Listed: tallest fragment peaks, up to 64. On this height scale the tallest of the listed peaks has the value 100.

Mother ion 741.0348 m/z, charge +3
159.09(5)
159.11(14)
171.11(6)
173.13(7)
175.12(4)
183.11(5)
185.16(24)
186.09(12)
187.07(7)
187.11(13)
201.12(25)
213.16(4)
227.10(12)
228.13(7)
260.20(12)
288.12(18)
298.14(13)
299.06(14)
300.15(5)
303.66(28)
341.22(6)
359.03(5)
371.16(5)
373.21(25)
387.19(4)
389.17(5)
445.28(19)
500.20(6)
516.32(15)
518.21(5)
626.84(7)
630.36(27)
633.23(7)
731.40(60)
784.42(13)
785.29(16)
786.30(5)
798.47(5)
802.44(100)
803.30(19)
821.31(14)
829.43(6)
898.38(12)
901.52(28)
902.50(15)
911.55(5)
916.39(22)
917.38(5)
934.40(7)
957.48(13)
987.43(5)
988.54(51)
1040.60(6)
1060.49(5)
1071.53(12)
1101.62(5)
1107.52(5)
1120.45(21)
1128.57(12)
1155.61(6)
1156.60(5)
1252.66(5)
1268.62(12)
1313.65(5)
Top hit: SGE(me)TEDSTIADISVATNAGQIK
Conf.: good
Other contenders: none found
Mods: methylation on E3
Formula: C91H153N25O39
Precursor error: +3.1 ppm
Share of listed intensity explained: 67%
Bonds covered: 15 of 21
Protein match: Enolase (eno, Q8DTS9)
Location: 371-392
Protein's organism: Streptococcus mutans
Precursor neutral mass: 2220.083 Da
Order taken from the database: S1-E3, S7-T8, A10-D11, G19-Q20, I21-K22
Peak labels:
159.09(5) <unassigned>
159.11(14) <int(SV-CO)>
171.11(6) <int(VA)>
173.13(7) <int(IS-CO)>
175.12(4) <unassigned>
183.11(5) <int(IS-H2O)>
185.16(24) <unassigned>
186.09(12) <int(NA)>
187.07(7) <int(AD)>
187.11(13) <int(SV)>
201.12(25) <int(IS)>
213.16(4) <unassigned>
227.10(12) <unassigned>
228.13(7) <unassigned>
260.20(12) <y2>
288.12(18) <b3>
298.14(13) <unassigned>
299.06(14) <unassigned>
300.15(5) <int(IAD)>
303.66(28) <unassigned>
341.22(6) <unassigned>
359.03(5) <unassigned>
371.16(5) <b4-H2O>
373.21(25) <int(STIA)>
387.19(4) <int(ADIS)>
389.17(5) <b4>
445.28(19) <y4>
500.20(6) <b5-H2O>
516.32(15) <y5>
518.21(5) <b5>
626.84(7) <unassigned>
630.36(27) <y6>
633.23(7) <b6>
731.40(60) <y7>
784.42(13) <y8-H2O>
785.29(16) <unassigned>
786.30(5) <unassigned>
798.47(5) <unassigned>
802.44(100) <y8>
803.30(19) <b8-H2O>
821.31(14) <b8>
829.43(6) <unassigned>
898.38(12) <unassigned>
901.52(28) <y9>
902.50(15) <unassigned>
911.55(5) <unassigned>
916.39(22) <b9-H2O>
917.38(5) <unassigned>
934.40(7) <b9>
957.48(13) <unassigned>
987.43(5) <b10-H2O>
988.54(51) <y10>
1040.60(6) <unassigned>
1060.49(5) <unassigned>
1071.53(12) <unassigned>
1101.62(5) <y11>
1107.52(5) <unassigned>
1120.45(21) <b11>
1128.57(12) <unassigned>
1155.61(6) <unassigned>
1156.60(5) <unassigned>
1252.66(5) <unassigned>
1268.62(12) <unassigned>
1313.65(5) <unassigned>

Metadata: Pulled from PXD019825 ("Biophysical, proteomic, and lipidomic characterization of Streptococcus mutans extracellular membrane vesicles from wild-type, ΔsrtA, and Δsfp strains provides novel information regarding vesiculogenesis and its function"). Organism: Streptococcus mutans serotype C. Experimental condition: material: cytoplasmic membrane; medium: Terleckyj defined medium; genotype: wild type. The protease used was trypsin. The instrument in this experiment was Q Exactive HF.